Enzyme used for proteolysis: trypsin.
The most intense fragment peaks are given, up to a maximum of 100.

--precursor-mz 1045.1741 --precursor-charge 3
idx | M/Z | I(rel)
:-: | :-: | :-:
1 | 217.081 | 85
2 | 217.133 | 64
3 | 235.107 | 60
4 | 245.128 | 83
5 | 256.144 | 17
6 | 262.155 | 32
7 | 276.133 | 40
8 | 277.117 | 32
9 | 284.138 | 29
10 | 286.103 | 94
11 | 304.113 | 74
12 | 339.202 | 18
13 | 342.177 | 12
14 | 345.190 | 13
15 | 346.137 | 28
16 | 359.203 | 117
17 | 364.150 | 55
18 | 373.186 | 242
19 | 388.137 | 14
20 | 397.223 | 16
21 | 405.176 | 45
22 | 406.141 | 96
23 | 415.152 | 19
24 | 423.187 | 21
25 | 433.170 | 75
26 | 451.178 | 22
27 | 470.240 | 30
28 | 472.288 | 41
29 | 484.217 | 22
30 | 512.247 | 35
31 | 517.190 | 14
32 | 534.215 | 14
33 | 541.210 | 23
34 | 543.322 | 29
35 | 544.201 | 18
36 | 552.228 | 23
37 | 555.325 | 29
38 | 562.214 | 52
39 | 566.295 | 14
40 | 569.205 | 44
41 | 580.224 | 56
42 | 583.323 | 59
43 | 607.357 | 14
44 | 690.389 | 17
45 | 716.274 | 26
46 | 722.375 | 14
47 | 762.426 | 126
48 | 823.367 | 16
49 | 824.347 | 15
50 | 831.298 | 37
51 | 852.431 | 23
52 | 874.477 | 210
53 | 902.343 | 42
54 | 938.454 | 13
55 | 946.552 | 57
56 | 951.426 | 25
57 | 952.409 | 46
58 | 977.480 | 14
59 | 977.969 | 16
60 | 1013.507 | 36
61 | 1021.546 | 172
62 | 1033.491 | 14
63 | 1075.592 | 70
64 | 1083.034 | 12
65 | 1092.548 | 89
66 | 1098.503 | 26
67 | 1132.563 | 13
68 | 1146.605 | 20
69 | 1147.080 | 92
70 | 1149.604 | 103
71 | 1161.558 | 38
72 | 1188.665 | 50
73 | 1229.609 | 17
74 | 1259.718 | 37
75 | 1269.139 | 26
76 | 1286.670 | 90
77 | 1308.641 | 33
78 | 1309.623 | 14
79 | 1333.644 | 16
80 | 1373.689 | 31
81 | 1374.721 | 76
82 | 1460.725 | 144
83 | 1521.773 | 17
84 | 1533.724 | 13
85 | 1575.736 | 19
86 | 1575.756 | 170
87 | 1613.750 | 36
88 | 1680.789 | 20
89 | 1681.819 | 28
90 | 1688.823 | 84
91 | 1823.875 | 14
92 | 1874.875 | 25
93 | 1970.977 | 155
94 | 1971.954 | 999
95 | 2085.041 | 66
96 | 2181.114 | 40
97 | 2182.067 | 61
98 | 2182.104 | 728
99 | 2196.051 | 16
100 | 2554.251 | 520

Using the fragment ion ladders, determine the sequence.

The neutral mass is 3132.500 Da for the 3+ precursor at m/z 1045.1741.

Starting from water plus a proton (19.018), the y series reads from the C-terminus:
y2 262.155: +243.137 = perhaps D + K, or R + S (order unknown)
y3 359.203: +97.048 = P
y4 472.288: +113.085 = L/I
y5 543.322: +71.034 = A
y6 690.389: +147.067 = F
y8 874.477: +184.088 = perhaps P + S (order unknown)
y9 1021.546: +147.069 = F
y10 1149.604: +128.058 = Q
y11 1286.670: +137.066 = H
y12 1373.689: +87.019 = S
y13 1460.725: +87.036 = S
y14 1575.756: +115.031 = D
y15 1688.823: +113.067 = L/I
y17 1971.954: +283.131 = perhaps P + W (order unknown)
y18 2085.041: +113.087 = L/I
y19 2182.104: +97.063 = P
MH+ minus the last y ion: 951.40 = a gap, not read here

b series, read from the N-terminus, beginning at a proton (1.007):
b2 217.081: +216.074 = perhaps D + T, or E + S (order unknown)
b3 304.113: +87.032 = S
b4 451.178: +147.065 = F
b5 580.224: +129.046 = E
b7 824.347: +244.123 = perhaps F + P, or L/I + M (order unknown)
b8 952.409: +128.062 = Q

The steps fix <216.074>SFE<244.123>QPL<283.131>LDSSHQF<184.088>FALP<243.137>, where a mass stands for residues that they leave open. Any L could be I.

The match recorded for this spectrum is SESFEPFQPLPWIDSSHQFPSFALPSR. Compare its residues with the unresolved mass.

Gap 216.074 -> SE (216.075)
Gap 244.123 -> PF (244.121)
Gap 283.131 -> PW (283.132)
Gap 184.088 -> PS (184.085)
Gap 243.137 -> SR (243.133)
Calculated mass 3132.498 Da; observed 3132.500 Da.

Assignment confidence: almost certain
Peak identities: 217.081 b2, 235.107 internal SF, 245.128 y2-NH3, 256.144 internal PW-CO, 262.155 y2, 276.133 internal FQ, 277.117 internal FE, 284.138 internal PW, 286.103 b3-H2O, 304.113 b3, 339.202 internal QPL, 342.177 y3-NH3, 346.137 internal ESF-H2O, 359.203 y3, 364.150 internal ESF, 373.186 internal PFQ, 397.223 internal LPW, 423.187 a4, 433.170 b4-H2O, 451.178 b4, 470.240 internal PFQP, 472.288 y4, 512.247 internal PWID, 543.322 y5, 552.228 a5, 562.214 b5-H2O, 566.295 y10-H2O^2, 580.224 b5, 583.323 internal PFQPL, 607.357 internal PLPWI, 690.389 y6, 824.347 b7, 874.477 y8, 952.409 b8, 977.480 y17-H2O^2, 977.969 y17-NH3^2, 1021.546 y9, 1083.034 y19-NH3^2, 1132.563 y10-NH3, 1147.080 y20-NH3^2, 1149.604 y10, 1269.139 y22-NH3^2, 1286.670 y11, 1333.644 y23-NH3^2, 1373.689 y12, 1460.725 y13, 1575.756 y14, 1688.823 y15, 1971.954 y17, 2085.041 y18, 2182.104 y19, 2554.251 y22